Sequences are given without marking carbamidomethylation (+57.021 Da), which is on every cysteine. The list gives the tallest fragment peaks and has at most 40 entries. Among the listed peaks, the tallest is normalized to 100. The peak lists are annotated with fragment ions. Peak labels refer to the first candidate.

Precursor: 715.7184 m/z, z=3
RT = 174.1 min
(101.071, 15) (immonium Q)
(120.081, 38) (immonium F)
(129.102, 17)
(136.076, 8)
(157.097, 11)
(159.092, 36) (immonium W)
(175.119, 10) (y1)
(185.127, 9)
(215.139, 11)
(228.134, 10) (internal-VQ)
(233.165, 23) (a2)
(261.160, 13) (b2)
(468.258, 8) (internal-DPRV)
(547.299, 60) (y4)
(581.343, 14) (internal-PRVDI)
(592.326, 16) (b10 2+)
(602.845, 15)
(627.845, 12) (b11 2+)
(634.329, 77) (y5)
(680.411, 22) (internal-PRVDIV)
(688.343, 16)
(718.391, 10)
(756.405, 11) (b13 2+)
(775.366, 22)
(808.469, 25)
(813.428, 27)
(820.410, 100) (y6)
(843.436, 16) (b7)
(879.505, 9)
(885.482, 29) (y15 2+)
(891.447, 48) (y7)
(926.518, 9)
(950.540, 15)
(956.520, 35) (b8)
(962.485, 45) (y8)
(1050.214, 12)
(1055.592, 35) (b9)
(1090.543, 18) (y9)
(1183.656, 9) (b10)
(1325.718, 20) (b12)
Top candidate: IFDPRVDIVQAAWSPFQR (very high)
Modified residues: none; Precursor mass error: +7.8 ppm; Measured neutral mass: 2144.133 Da; Residues the ladder does not order: I1-F2, P4-D7, P15-Q17

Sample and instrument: Sample from Homo sapiens. Sample conditions: material: prostate tissue, FFPE radical prostatectomy; extract: whole cell protein extract, FASP digest; method: super-SILAC spike-in, SAX fractionation, Q Exactive. Digestion enzyme: trypsin. Fragmented by HCD.